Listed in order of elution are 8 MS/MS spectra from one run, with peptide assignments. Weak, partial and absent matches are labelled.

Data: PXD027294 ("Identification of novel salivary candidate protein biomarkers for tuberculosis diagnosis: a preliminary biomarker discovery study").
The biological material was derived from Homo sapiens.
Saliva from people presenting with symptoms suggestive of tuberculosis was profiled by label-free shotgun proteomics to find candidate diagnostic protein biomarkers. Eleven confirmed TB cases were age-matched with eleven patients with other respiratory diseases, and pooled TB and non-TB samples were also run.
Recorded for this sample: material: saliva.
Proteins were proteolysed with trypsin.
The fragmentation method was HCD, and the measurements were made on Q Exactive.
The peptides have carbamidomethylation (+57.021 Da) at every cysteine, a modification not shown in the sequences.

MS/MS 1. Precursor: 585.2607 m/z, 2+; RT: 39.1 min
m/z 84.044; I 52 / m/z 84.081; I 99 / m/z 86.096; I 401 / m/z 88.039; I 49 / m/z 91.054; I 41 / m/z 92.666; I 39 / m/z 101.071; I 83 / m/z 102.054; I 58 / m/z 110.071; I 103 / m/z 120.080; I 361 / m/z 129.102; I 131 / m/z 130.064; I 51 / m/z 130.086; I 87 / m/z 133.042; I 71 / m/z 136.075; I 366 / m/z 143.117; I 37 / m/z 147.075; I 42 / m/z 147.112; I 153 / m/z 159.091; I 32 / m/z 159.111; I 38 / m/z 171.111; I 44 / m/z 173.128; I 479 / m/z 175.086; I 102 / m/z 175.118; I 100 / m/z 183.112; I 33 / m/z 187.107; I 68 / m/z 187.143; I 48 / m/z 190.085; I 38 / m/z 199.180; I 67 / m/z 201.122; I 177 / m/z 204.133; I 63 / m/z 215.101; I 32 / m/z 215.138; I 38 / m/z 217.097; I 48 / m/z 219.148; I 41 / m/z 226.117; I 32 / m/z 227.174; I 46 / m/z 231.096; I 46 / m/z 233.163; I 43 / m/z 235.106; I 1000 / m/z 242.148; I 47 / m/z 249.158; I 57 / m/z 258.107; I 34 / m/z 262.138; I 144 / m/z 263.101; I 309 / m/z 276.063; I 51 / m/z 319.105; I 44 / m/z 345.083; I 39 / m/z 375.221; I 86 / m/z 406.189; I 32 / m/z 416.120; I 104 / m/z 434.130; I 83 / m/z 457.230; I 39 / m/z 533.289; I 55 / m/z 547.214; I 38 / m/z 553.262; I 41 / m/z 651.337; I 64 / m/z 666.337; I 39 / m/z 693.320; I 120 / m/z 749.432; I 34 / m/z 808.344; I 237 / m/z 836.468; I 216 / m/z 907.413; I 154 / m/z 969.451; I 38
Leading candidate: DFVDCSAIDK
Match confidence: 0.99
Assigned peaks: a2 = 235.106; immonium L/I = 86.096; immonium F = 120.080; b2 = 263.101; y7 = 808.344; y8 = 907.413; y1 = 147.112; y2 = 262.138; y1-H2O = 129.102; y6 = 693.320; immonium K-NH3 = 84.081; y1-NH3 = 130.086; y3 = 375.221; internal-DCSA = 434.130; immonium C(cam) = 133.042; internal-VD-CO = 187.107; y5 = 533.289; internal-DC = 276.063; a1 = 88.039; internal-CSA = 319.105; internal-VD = 215.101

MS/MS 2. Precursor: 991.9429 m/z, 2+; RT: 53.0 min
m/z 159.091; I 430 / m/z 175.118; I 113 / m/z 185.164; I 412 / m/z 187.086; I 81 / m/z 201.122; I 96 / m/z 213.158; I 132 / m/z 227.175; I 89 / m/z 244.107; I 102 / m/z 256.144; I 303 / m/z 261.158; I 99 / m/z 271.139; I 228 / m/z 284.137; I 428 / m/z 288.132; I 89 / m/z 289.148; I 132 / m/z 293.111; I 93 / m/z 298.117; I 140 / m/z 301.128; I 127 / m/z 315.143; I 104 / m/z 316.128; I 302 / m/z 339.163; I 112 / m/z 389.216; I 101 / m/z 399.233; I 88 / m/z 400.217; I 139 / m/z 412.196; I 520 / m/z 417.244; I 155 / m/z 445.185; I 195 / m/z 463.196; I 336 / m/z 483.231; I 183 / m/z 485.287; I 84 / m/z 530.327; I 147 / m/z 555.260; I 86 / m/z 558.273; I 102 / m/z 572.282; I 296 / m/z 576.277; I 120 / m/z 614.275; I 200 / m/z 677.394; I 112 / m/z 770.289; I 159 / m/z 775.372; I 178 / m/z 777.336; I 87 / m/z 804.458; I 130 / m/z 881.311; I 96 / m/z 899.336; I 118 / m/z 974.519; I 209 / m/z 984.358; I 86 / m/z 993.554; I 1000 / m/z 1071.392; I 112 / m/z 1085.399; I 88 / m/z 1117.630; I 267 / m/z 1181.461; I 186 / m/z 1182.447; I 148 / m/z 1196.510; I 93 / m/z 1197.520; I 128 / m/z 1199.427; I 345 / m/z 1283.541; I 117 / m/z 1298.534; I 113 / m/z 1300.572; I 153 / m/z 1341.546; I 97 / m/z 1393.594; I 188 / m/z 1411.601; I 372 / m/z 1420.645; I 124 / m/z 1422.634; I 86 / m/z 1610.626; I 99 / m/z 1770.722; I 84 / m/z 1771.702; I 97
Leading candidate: IVGGWECEQHSQPWQAA
Match confidence: 0.90
Assigned peaks: internal-QPW = 412.196; immonium W = 159.091; a2 = 185.164; b12 = 1411.601; y5 = 572.282; y3-H2O = 271.139; b12-H2O = 1393.594; internal-PWQA = 483.231; y3 = 289.148; b2 = 213.158; b10 13C = 1197.520; internal-GGW = 301.128; b11 = 1283.541; y11 = 1341.546; b10 = 1196.510; y5-NH3 = 555.260; y15 = 1770.722

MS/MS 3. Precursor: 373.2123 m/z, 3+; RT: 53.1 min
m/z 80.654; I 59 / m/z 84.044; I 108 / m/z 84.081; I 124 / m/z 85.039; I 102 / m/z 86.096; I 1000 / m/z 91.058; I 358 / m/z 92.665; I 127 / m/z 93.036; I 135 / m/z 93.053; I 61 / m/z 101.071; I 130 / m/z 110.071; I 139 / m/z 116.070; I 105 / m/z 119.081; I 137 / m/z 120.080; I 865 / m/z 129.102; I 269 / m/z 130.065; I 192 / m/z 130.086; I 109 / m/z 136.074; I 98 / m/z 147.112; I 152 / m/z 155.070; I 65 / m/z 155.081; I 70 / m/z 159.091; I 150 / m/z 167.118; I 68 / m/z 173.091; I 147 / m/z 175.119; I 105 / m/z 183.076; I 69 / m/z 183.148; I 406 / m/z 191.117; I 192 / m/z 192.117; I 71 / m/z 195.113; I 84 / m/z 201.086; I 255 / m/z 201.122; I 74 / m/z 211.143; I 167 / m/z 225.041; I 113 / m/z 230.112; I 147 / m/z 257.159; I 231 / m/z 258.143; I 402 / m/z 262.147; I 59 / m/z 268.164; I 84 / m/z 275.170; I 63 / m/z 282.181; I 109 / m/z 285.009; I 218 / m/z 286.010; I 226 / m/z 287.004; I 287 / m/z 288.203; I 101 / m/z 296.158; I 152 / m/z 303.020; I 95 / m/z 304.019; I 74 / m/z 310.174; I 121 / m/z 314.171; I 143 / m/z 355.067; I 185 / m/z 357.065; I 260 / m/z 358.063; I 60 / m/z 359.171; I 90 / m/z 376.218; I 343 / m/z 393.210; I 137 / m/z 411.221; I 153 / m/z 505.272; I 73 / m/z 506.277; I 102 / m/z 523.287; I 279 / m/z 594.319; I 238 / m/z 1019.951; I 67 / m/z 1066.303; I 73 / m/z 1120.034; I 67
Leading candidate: EALPLAFTQK
Match confidence: 0.99
Assigned peaks: immonium L/I = 86.096; immonium F = 120.080; internal-LP-CO = 183.148; y2-NH3 = 258.143; y3 = 376.218; y4 = 523.287; y1-H2O = 129.102; b2 = 201.086; y5 = 594.319; y2-H2O = 257.159; internal-LP = 211.143; b4 = 411.221; y1 = 147.112; b3-H2O = 296.158; internal-TQ = 230.112; a2 = 173.091; b3 = 314.171; b4-H2O = 393.210; immonium Q = 101.071; immonium K-NH3 = 84.081; internal-ALP = 282.181; y1-NH3 = 130.086; immonium E-H2O = 84.044; y4-H2O = 505.272; b2-H2O = 183.076; y2 = 275.170; y4++ = 262.147

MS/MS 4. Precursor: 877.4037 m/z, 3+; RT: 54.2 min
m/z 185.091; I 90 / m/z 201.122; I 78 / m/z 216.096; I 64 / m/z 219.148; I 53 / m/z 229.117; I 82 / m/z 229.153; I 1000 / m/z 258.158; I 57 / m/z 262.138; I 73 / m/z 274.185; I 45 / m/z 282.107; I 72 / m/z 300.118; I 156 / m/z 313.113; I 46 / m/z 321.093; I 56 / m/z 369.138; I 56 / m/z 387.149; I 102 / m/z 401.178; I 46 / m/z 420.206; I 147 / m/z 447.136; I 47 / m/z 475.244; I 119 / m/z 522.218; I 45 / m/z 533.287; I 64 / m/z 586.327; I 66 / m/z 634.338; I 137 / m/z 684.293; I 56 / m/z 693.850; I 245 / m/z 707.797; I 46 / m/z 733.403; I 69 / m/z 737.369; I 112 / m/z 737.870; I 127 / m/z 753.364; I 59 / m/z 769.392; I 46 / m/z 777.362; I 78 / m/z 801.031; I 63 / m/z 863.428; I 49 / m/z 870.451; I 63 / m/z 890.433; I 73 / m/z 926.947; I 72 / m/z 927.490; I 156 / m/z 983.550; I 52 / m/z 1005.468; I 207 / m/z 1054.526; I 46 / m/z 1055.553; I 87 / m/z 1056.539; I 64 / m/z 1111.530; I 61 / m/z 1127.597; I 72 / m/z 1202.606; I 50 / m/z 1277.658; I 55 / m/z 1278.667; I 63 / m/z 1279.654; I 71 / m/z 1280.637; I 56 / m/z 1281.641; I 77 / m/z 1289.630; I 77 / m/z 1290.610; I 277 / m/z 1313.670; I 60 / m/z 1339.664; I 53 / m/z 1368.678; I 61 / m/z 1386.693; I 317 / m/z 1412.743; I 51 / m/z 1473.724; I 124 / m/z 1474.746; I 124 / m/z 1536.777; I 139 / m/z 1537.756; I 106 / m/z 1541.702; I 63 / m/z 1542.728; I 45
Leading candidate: IDPSDSYTNYSPSFQGHVTISADK selected as M+1
Match confidence: 0.50
Competing matches: IDPSDSYTN(+0.98)YSPSFQGHVTISADK (prob. 0.35)
Assigned peaks (top candidate): y13 = 1386.693; y13++ = 693.850; internal-DPS = 300.118; y9 = 927.490; y4 = 420.206; y6 = 634.338; y14++ 13C = 737.870; y14 = 1473.724; y14++ = 737.369; internal-PSDS = 387.149; y10 = 1055.553; b2 = 229.117; a2 = 201.122; y12 = 1289.630; y2 = 262.138; internal-DPS-H2O = 282.107; y7 = 733.403; y5 = 533.287; y22+++ = 801.031; y8 = 870.451; y13-H2O = 1368.678; y11 = 1202.606

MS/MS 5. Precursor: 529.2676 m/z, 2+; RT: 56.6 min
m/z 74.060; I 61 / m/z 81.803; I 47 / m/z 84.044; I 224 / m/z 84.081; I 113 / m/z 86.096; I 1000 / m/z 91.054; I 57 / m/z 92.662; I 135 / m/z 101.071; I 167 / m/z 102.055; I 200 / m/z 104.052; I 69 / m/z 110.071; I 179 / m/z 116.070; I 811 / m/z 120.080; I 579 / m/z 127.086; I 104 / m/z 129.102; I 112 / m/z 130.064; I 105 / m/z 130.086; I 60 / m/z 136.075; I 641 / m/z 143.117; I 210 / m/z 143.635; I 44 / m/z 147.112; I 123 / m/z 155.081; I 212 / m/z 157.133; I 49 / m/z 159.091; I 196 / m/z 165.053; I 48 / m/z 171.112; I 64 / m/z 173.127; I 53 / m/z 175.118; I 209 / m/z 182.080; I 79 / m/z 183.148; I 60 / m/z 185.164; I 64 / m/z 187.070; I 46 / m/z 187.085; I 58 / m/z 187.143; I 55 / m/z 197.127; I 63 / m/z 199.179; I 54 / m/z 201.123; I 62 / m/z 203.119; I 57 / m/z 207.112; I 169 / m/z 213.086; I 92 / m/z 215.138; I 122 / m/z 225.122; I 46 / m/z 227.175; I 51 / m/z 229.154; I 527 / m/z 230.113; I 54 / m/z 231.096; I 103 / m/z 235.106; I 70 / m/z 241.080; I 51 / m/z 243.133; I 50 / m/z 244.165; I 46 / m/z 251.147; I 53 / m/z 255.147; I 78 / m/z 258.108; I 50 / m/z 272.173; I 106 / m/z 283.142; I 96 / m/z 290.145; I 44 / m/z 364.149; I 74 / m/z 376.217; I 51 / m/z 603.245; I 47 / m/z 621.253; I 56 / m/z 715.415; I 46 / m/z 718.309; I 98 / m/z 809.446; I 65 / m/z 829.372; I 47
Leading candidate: unknown

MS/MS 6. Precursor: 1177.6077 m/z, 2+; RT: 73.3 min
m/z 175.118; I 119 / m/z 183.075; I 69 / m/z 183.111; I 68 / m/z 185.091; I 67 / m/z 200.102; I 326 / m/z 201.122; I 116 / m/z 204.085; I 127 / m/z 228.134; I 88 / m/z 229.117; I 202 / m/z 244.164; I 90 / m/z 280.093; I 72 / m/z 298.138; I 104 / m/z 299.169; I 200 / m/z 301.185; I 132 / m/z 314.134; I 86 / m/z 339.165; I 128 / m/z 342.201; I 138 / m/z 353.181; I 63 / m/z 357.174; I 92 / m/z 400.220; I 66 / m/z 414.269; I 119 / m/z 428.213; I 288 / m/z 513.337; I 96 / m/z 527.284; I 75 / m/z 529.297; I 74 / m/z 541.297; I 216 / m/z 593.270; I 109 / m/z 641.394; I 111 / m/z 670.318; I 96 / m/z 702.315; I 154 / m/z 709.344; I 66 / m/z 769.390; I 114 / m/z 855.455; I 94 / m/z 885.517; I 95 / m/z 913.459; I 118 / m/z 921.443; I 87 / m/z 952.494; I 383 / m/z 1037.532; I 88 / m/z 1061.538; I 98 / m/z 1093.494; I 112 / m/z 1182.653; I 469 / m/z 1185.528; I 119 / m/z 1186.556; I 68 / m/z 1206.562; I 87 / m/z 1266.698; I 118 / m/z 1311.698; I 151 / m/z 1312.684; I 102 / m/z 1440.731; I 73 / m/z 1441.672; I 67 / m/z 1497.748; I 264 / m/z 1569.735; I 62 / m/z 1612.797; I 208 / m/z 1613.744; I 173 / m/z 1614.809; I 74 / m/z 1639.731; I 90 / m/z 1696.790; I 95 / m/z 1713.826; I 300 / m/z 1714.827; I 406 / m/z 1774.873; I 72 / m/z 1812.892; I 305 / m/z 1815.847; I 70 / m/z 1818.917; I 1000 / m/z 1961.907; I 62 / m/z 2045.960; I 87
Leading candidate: AQVEIVTDGEEPAEMIQVLGPK selected as M+1
Match confidence: 0.90
Assigned peaks: y11 = 1182.653; y16 13C = 1714.827; b2 = 200.102; y17 = 1812.892; y16 = 1713.826; b4 = 428.213; y14 = 1497.748; b5 = 541.297; b3 = 299.169; y12 = 1311.698; internal-VEI = 342.201; y3 = 301.185; internal-QVE-H2O = 339.165; y4 = 414.269; b9 = 913.459; y6 = 641.394; internal-EPA = 298.138; internal-PAEMIQ = 670.318; y5 = 513.337; y8 = 885.517; y16-NH3 = 1696.790; internal-QVE = 357.174; y2 = 244.164; y13 = 1440.731; b2-NH3 = 183.075; a4 = 400.220

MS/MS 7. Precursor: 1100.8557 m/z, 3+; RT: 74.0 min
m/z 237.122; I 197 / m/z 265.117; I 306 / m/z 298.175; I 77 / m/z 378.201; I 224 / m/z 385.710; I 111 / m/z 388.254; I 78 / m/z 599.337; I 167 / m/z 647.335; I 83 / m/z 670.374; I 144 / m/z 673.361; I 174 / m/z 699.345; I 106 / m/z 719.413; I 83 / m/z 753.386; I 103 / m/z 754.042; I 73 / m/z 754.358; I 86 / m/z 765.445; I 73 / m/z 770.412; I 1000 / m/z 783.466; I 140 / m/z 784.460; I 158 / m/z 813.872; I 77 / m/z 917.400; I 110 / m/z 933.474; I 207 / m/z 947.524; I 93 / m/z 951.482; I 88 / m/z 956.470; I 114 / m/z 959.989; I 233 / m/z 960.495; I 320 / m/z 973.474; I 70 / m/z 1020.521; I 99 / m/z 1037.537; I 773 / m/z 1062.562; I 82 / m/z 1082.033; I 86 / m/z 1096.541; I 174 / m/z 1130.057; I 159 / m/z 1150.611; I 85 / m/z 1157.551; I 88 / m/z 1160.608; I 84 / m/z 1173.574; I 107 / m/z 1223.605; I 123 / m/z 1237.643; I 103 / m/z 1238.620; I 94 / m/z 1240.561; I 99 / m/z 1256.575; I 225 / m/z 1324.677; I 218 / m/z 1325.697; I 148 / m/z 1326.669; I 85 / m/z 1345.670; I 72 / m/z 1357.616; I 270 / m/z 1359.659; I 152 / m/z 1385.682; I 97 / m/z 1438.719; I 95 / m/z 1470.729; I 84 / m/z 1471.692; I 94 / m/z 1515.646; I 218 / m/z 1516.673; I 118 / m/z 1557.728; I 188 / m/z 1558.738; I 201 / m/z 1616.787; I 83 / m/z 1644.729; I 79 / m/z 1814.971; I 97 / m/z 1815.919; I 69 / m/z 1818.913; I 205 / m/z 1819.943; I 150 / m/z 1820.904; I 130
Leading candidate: SPIFGPEEVNSVEGNSVSITCYYPPTSVNR selected as M+1
Match confidence: 0.75
Competing matches: SPIFGPEEVNSVEGN(+0.98)SVSITCYYPPTSVNR (prob. 0.10)
Assigned peaks (top candidate): y7 = 770.412; y11 = 1357.616; y10 = 1256.575; y8 = 933.474; y13 13C = 1558.738; y13 = 1557.728; y6 = 673.361; y9 = 1096.541; b9 = 956.470; y7++ = 385.710; y7-NH3 = 753.386; b11 = 1157.551; b3 = 298.175

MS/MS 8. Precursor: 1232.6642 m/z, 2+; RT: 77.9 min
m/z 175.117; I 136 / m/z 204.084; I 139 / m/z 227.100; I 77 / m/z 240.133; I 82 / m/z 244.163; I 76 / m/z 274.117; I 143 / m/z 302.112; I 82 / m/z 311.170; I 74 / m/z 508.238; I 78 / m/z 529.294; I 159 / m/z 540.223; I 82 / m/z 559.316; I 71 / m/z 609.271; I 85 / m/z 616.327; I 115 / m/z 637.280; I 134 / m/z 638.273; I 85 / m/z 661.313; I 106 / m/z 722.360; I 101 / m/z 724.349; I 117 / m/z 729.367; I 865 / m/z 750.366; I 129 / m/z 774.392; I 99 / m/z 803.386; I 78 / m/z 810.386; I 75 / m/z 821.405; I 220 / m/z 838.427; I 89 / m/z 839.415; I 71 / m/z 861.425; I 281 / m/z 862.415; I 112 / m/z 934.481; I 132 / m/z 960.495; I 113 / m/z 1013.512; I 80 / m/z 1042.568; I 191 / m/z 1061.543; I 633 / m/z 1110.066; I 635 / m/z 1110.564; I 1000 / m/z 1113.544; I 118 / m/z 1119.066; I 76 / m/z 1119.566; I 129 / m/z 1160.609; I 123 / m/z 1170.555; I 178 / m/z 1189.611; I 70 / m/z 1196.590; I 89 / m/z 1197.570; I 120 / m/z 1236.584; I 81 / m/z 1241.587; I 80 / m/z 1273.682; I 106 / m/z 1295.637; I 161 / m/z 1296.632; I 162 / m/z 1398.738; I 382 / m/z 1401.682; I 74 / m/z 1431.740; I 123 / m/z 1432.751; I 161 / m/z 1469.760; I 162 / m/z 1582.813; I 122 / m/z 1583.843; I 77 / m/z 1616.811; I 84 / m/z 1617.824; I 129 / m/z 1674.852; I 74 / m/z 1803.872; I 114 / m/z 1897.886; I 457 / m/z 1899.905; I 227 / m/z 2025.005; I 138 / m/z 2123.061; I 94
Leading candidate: DLAAARLFGKGTTVTVSSASPTSPK selected as M+2
Match confidence: 0.90
Assigned peaks: b23++ 13C = 1110.564; b23++ = 1110.066; y11 = 1061.543; y9 = 861.425; y5 = 529.294; y12 = 1160.609; y6 = 616.327; y10 = 960.495; y8 = 774.392; y2 = 244.163